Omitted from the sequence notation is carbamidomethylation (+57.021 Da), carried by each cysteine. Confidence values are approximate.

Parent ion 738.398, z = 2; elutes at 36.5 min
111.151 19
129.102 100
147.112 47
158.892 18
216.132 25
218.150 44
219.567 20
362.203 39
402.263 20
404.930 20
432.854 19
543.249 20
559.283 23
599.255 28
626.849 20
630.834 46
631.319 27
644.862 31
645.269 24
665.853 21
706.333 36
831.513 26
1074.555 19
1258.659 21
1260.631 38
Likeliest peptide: SKADQDKMGIALAK
Estimated confidence: 0.90
Modifications: none
Formula: C62H110N18O21S
Calculated monoisotopic mass: 1474.7814 Da
Backbone bonds with an ion: 5 of 13
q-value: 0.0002
Protein: Elongation factor G (fusA, A0ABN3ZF15)
Location: 415-428
Protein's organism: Bacillus atrophaeus
Measured neutral mass: 1474.781 Da
Residues the ladder does not order: S1-K2, A3-D6, K7-I10, A11-L12
Marked peaks:
y1-H2O	129.10
y1	147.11
b2	216.13
y2	218.15
y4	402.26
y12++	630.83
y8	831.51
b12	1258.66

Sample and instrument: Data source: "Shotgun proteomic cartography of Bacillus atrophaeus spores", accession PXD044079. The specimen is from Bacillus atrophaeus ATCC 9372. Conditions of this sample: strain: ATCC 9372; material: spores; extract: SDS-PAGE single band, trypsin digest. Digestion was done with trypsin. Mass spectrometer: Q Exactive HF.